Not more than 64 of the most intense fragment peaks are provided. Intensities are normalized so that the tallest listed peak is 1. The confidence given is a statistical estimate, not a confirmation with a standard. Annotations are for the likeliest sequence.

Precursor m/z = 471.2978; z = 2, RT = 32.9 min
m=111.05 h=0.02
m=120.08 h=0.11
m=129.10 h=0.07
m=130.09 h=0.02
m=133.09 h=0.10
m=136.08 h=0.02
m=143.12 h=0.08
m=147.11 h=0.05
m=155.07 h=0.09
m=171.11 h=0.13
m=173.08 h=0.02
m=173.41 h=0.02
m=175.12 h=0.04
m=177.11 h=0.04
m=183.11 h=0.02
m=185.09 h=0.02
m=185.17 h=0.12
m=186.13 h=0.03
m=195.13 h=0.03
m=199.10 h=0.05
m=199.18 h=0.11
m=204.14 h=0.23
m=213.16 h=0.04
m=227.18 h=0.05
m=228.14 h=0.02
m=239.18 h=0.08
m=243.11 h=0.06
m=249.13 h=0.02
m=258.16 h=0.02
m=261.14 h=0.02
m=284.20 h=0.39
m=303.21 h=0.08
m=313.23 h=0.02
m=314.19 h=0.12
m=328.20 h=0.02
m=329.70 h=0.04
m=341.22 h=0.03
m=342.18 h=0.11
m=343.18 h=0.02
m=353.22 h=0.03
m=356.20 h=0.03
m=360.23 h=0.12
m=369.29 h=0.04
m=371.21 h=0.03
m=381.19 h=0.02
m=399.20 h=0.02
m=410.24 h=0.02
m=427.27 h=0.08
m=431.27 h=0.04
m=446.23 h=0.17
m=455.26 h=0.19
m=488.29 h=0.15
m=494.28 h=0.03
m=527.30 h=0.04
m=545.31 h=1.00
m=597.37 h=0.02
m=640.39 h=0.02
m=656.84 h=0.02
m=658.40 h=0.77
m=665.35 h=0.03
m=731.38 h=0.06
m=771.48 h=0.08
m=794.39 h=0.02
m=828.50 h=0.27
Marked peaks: 545.31 y7, 658.40 y8, 284.20 b3, 828.50 y10, 204.14 y2, 488.29 y6, 171.11 b2, 360.23 y4, 199.18 internal IL-CO, 143.12 a2, 771.48 y9, 303.21 y3, 129.10 y1-H2O, 243.11 internal GGAG, 147.11 y1, 227.18 internal IL, 431.27 y5, 329.70 y8++, 341.22 internal GILG, 186.13 y2-H2O, 228.14 internal LGG, 130.09 y1-NH3
Candidates, best first:
  LGILGGAGVGK	99%
Formula: C42H76N12O12 | Calculated mass: 940.5706 Da | Backbone bonds with an ion: 10 of 10 | Order not fixed by the main ion series: none

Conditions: Digestion was done with trypsin. The fragmentation method was HCD, and the measurements were made on Orbitrap Fusion.